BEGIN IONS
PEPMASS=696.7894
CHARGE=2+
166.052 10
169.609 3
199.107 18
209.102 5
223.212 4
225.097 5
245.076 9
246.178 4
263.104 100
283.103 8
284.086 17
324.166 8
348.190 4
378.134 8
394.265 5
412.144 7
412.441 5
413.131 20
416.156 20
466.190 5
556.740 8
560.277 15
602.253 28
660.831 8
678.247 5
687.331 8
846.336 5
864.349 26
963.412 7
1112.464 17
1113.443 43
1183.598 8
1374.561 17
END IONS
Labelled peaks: 166.052 is y(1), 199.107 is y(2)-64, 245.076 is int DE, 263.104 is y(2), 283.103 is b(3)-18, 284.086 is b(3)-17, 324.166 is int SVH, 378.134 is y(3), 412.144 is b(4)-18, 413.131 is b(4)-17, 416.156 is int HYD, 556.740 is b(10)-18^2+, 678.247 is y(5), 846.336 is y(7)-18, 864.349 is y(7), 963.412 is y(8), 1112.464 is b(10)-18, 1113.443 is b(10)-17
Ranking:
1) QGDEVSVHYDPM(ox), very strong
Formula: C58H85N15O23S | Monoisotopic mass: 1391.5663 Da | Precursor error: -1.5 ppm | Explained intensity: 73% | Bond coverage: 6 of 11 | Protein match: Methylcrotonoyl-CoA carboxylase subunit alpha, mitochondrial (MCCC1, Q96RQ3) | Specificity: one end was not made by the enzyme

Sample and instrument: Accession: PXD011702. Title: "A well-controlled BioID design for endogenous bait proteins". Sample from Homo sapiens. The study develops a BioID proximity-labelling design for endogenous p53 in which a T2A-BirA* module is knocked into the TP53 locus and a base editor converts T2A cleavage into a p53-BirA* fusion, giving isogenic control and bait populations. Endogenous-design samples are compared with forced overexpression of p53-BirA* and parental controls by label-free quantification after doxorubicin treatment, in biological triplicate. The sample: strain: HCT116; material: cells; treatment: doxorubicin and biotin; dose: doxorubicin 1 µM; biotin 50 µM; time: 24 h; medium: McCoy's 5A with dialyzed FBS; extract: streptavidin enrichment of biotinylated proteins. The proteins had been digested by trypsin. These spectra were measured on Q Exactive. Where isotope peaks gave a fragment's charge, it was converted to its singly charged m/z.